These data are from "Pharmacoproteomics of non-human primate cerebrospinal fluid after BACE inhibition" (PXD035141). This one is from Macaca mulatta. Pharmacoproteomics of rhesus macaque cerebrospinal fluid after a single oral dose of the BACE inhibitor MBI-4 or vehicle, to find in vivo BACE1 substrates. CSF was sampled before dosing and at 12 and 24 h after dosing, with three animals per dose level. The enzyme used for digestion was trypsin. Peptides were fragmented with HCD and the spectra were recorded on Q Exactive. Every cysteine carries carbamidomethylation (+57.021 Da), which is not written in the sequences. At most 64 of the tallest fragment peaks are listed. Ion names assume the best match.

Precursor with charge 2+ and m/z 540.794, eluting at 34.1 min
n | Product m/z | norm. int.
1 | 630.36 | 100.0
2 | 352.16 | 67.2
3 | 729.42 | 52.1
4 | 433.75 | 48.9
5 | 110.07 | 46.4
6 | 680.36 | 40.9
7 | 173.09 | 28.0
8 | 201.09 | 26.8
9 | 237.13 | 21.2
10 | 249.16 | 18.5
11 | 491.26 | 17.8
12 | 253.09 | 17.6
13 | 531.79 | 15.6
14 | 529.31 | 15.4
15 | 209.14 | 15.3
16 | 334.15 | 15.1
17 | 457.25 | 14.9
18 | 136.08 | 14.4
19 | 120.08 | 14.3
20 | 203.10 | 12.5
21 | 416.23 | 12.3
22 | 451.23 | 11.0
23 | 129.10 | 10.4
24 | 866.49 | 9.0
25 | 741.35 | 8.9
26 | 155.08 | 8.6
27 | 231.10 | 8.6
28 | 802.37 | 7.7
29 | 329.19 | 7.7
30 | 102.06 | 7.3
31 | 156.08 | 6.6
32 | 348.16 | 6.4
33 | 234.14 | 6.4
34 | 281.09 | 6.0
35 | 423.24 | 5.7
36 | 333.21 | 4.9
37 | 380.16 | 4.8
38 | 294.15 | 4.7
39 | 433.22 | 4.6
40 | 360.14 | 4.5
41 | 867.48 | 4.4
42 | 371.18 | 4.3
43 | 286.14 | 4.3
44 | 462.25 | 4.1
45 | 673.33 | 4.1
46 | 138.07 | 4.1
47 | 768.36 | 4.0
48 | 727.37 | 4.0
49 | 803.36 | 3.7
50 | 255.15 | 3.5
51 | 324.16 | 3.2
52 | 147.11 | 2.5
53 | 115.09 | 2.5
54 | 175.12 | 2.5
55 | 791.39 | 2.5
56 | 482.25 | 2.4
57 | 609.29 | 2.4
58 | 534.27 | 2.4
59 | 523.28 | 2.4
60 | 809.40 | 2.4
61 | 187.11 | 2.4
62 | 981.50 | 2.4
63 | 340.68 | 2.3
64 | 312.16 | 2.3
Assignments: 175.12 -> y1 +R | 329.19 -> y3 +GP | 416.23 -> y4 +S | 529.31 -> y5 +L | 630.36 -> y6 +T | 729.42 -> y7 +V | 866.49 -> y8 +H | 433.75 -> y8²⁺ | 491.26 -> y9²⁺ +N[Deamidated] | 352.16 -> b3 +VN[Deamidated]H | 451.23 -> b4 +V | 255.15 -> y2-NH3 | 312.16 -> y3-NH3 | 482.25 -> y9-H2O²⁺ | 334.15 -> b3-H2O | 433.22 -> b4-H2O | 187.11 -> a2 | 324.16 -> a3 | 423.24 -> a4 | 531.79 -> precursor-H2O²⁺ | 155.08 -> internal GP | 209.14 -> internal HV-CO | 237.13 -> internal HV | 253.09 -> internal N[Deamidated]H | 110.07 -> imm H
Candidates:
  VN[Deamidated]HVTLSGPR	0.99
Modifications: deamidation on N2; Theoretical neutral mass: 1079.5724 Da; Intensity explained: 62%; Observed mass: 1079.573 Da; Order not fixed by the main ion series: G8-P9